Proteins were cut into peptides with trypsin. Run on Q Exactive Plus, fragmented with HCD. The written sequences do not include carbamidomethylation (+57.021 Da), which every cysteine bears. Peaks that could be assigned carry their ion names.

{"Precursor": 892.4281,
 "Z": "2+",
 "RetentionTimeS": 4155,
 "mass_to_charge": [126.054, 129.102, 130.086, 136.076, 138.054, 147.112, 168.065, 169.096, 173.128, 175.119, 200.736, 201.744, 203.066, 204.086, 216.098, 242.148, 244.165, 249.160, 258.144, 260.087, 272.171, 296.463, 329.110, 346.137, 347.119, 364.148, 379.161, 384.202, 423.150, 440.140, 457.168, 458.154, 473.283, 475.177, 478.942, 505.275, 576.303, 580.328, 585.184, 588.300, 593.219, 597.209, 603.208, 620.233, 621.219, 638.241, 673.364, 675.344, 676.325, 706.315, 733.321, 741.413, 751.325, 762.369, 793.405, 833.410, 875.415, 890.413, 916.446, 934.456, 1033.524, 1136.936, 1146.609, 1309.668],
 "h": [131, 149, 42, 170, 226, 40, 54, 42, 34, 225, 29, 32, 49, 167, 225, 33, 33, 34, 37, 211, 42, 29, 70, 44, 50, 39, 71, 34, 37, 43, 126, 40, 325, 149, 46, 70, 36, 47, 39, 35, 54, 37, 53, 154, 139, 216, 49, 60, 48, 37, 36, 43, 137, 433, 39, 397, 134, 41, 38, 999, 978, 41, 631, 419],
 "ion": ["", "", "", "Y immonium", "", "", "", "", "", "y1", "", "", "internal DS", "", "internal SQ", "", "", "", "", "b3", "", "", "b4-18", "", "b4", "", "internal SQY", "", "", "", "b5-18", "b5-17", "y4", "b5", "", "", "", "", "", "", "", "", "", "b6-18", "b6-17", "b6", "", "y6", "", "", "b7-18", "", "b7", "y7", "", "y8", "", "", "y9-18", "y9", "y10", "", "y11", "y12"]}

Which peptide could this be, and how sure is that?
SGDSQYIVTASSDNLAR
Confidence: 99%
Other candidates: -

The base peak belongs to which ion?
m/z 934.456 is y9: the last 9 residues (TASSDNLAR), charge 1+.

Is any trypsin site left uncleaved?
It has none.

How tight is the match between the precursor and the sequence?
The error is +1.8 ppm relative to the theoretical m/z of 892.4265.

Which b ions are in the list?
b3, b4, b5, b6 and b7.